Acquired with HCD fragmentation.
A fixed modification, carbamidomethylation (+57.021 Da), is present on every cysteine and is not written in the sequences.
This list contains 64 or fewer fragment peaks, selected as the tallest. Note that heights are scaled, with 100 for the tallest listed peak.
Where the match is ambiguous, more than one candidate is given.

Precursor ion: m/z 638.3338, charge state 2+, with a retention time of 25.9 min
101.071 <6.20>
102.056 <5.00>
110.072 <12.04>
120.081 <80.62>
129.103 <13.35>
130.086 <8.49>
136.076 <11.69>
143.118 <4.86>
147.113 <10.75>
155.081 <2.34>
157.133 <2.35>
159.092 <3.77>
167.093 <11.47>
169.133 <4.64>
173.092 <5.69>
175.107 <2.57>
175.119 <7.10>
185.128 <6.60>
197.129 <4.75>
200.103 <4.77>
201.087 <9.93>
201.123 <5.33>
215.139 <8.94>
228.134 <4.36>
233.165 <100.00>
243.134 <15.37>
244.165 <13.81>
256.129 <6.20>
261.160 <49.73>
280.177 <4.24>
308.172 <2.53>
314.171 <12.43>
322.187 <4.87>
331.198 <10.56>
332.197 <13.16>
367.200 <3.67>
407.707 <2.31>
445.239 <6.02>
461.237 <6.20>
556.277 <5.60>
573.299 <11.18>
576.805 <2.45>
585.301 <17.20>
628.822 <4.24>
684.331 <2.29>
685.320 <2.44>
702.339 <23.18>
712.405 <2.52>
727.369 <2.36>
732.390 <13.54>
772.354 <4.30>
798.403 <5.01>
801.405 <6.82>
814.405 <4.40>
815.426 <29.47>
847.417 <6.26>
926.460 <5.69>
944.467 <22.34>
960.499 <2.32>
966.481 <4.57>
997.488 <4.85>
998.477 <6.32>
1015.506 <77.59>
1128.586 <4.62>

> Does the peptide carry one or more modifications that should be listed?
No, nothing to report.

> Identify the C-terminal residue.
Lysine [K].

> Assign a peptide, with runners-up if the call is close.
1) FLAELEQNSPK (0.99)

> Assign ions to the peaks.
imm(Q) = 101.071, imm(E) = 102.056, imm(F) = 120.081, y1-H2O = 129.103, y1-NH3 = 130.086, y1 = 147.113, int(LA-CO) = 157.133, int(AE-CO) = 173.092, int(LA) = 185.128, int(AE) = 201.087, int(EL-CO) = 215.139, a2 = 233.165, int(EL) = 243.134, y2 = 244.165, b2 = 261.160, y3-NH3 = 314.171, y3 = 331.198, b3 = 332.197, y4 = 445.239, b4 = 461.237, y5-NH3 = 556.277, y5 = 573.299, y6-H2O = 684.331, y6-NH3 = 685.320, y6 = 702.339, y7-NH3 = 798.403, b7-NH3 = 814.405, y7 = 815.426, y8-H2O = 926.460, y8 = 944.467, y9-H2O = 997.488, y9-NH3 = 998.477, y9 = 1015.506, y10 = 1128.586

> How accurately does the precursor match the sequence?
From the calculated m/z, 638.3326, an error of +1.9 ppm follows.

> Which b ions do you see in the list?
b2, b3 and b4.

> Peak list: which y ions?
y1, y2, y3, y4, y5, y6, y7, y8, y9 and y10.

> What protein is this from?
Microtubule-actin cross-linking factor 1, isoforms 1/2/3/4/5 (MACF1, Q9UPN3), residues 4513 to 4523.